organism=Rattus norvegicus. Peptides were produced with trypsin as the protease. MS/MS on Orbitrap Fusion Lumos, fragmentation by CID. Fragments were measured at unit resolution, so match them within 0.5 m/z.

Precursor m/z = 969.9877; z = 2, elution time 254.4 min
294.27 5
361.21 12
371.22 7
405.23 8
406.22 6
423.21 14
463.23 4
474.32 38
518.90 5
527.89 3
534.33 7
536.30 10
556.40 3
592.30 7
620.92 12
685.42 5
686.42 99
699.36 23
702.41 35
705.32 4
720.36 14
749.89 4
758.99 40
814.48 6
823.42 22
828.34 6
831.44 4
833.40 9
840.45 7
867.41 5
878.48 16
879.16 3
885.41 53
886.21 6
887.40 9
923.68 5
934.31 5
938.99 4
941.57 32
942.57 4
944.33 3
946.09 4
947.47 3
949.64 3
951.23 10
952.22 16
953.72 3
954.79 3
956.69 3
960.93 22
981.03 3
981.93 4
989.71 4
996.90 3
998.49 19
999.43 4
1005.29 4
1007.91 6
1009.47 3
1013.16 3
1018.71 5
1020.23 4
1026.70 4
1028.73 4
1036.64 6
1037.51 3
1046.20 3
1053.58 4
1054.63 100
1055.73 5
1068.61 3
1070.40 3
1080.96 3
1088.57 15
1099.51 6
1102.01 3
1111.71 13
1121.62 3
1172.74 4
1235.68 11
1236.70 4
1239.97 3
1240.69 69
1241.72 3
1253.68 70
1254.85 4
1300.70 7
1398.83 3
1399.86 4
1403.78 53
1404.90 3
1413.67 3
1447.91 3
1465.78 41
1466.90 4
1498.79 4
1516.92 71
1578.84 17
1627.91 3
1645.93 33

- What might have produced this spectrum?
  1. [TMT6plex]-MLPDPGTLGEYIEQF - 0.99

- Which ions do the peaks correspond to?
    294.27 y2+
  361.21 b1+
  405.23 y3-H2O+
  423.21 y3+
  474.32 b2+
  536.30 y4+
  686.42 b4+
  699.36 y5+
  828.34 y6+
  840.45 b6+
  867.41 y7-H2O+
  885.41 y7+
  941.57 b7+
  942.57 b7+ M+1
  960.93 precursor-H2O++
  998.49 y8+
  999.43 y8+ M+1
  1036.64 b8-H2O+
  1037.51 b8-H2O+ M+1
  1054.63 b8+
  1055.73 b8+ M+1
  1099.51 y9+
  1111.71 b9+
  1235.68 y11-H2O+
  1240.69 b10+
  1241.72 b10+ M+1
  1253.68 y11+
  1254.85 y11+ M+1
  1403.78 b11+
  1404.90 b11+ M+1
  1465.78 y13+
  1466.90 y13+ M+1
  1498.79 b12-H2O+
  1516.92 b12+
  1578.84 y14+
  1627.91 b13-H2O+
  1645.93 b13+